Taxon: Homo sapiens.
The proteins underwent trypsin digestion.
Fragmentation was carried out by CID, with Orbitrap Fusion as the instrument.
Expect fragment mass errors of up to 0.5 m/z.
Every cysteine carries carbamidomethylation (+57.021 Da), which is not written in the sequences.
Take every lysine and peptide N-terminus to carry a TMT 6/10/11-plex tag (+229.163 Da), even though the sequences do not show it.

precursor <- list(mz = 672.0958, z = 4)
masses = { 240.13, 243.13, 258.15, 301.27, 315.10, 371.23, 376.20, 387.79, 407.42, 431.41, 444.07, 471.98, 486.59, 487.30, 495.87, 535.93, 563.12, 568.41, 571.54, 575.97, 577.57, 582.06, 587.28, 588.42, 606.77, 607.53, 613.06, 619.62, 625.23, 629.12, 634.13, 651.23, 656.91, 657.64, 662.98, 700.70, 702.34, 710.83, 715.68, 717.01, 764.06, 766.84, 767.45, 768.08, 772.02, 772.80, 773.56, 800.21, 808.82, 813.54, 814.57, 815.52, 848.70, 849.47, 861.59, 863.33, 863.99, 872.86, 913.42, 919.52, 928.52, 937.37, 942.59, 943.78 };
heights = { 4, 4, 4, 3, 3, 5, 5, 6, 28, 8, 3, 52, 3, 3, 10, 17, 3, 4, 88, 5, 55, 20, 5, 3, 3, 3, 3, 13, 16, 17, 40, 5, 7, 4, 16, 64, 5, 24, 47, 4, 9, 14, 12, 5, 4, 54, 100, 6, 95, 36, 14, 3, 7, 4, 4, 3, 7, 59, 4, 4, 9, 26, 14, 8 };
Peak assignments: y1 (376.20); y6 (861.59); y6^2+ (431.41); y7^2+ (495.87); y8^2+ (577.57); y9^2+ (634.13); y10^2+ (715.68); y11^2+ (772.80); y12^2+ (808.82); y13^2+ (872.86); y14^2+ (937.37); b3 (587.28); b5 (813.54); b5^2+ (407.42); b6 (942.59); b6^2+ (471.98); b7^2+ (535.93); b9^2+ (629.12); b10^2+ (710.83); b11^2+ (766.84); y11-H2O^2+ (764.06); a1 (301.27); b5 isotope (814.57); b6 isotope (943.78)
ID: VEEILEQADYLYESGET[-18.0106]EK
Match confidence: possible
Next best: VEEILEQADYLYESGETE[-18.0106]K, unlikely; VEEILEQADYLYESGE[-18.0106]TEK, unlikely; VEEILEQADYLYES[-18.0106]GETEK, unlikely
Same sequence; the site is what is uncertain.
Source protein: Regulator of microtubule dynamics protein 1 (RMDN1, Q96DB5) | Position in protein: 83-101 | Measured neutral mass: 2684.354 Da